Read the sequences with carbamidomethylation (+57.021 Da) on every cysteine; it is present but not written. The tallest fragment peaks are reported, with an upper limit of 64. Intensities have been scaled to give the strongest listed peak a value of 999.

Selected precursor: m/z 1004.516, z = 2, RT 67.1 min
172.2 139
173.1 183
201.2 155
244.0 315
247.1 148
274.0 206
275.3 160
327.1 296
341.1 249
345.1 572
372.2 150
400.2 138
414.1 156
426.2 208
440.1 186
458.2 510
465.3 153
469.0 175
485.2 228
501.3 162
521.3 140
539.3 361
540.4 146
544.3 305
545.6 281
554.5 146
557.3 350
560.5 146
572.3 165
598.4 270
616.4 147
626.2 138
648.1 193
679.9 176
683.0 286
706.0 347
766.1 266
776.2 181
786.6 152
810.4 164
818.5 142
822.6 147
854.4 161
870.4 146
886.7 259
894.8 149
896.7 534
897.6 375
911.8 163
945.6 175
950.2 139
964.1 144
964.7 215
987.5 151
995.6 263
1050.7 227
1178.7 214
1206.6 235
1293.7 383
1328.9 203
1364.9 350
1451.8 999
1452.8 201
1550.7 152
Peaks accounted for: 274.0 (b3+); 327.1 (b4-H2O+); 345.1 (b4+); 440.1 (b5-H2O+); 458.2 (b5+); 539.3 (b6-H2O+); 540.4 (b6-H2O+ isotope); 557.3 (b6+); 616.4 (a7+); 626.2 (b7-H2O+); 683.0 (y12++); 776.2 (y14++); 822.6 (y7+); 896.7 (y17++); 995.6 (prec-H2O++); 1050.7 (y9+); 1178.7 (y10+); 1293.7 (y11+); 1364.9 (y12+); 1451.8 (y13+); 1452.8 (y13+ isotope); 1550.7 (y14+)
Match: TDGALVSAN(+0.98)KLDDTVNVFK (0.95)
Mods: deamidation on N9
Share of listed intensity explained: 46%
Bond coverage: 10 of 18
Order not shown by the fragments: T1-D2, L11-D12, D13-K19

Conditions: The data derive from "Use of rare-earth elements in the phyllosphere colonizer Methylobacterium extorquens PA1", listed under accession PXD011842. This one is from Methylorubrum extorquens PA1. The enzyme used for digestion was trypsin. Fragment spectra were generated by HCD and measured on Orbitrap Fusion. Low-resolution MS/MS; allow 0.5 m/z on fragment masses.